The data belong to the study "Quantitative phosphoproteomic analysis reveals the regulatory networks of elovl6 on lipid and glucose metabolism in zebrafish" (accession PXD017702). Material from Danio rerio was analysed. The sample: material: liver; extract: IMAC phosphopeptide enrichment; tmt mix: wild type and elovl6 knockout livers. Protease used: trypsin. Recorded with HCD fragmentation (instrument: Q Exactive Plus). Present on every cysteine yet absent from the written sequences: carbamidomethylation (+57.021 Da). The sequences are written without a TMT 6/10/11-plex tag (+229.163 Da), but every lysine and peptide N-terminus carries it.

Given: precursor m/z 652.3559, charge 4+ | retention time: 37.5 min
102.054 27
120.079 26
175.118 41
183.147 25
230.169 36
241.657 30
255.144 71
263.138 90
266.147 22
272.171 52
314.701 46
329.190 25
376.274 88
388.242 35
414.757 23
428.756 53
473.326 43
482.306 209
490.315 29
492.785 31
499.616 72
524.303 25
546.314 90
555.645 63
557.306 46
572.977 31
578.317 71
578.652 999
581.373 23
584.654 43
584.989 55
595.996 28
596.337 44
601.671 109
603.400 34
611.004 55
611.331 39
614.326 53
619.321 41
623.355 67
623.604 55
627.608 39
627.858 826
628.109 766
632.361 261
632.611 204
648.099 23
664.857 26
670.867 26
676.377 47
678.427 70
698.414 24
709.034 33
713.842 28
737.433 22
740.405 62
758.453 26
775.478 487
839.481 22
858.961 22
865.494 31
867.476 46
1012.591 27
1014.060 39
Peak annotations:
175.118 y1 +R
272.171 y2 +P
482.306 y4 +PL
241.657 y4(2+)
581.373 y5 +V
678.427 y6 +P
775.478 y7 +P
388.242 y7(2+)
314.701 b3(2+) +RLE
428.756 b5(2+) +VE
492.785 b6(2+) +Q
557.306 b7(2+) +E
614.326 b8(2+) +N
670.867 b9(2+) +L
499.616 b10(3+) +R
555.645 b12(3+) +PA
709.034 b16(3+)
255.144 y2-NH3
758.453 y7-NH3
1012.591 y10-H3PO4
698.414 y13-H3PO4(2+)
839.481 b5-NH3
740.405 b10-NH3(2+)
867.476 b13-H3PO4(2+)
1014.060 b16-H3PO4(2+)
627.858 parent-H3PO4(4+)
648.099 parent-NH3(4+)
102.054 Imm-E
230.169 whole tag
628.109 parent-H3PO4(4+) isotope
Candidates, best first:
1) RLEVEQENLRPAS(+79.97)PPVPLPR, 99%
PTMs: phosphorylation on S13 | Theoretical neutral mass: 2605.3944 Da | Backbone bonds with an ion: 14 of 19 | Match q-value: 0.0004 | Observed mass: 2605.394 Da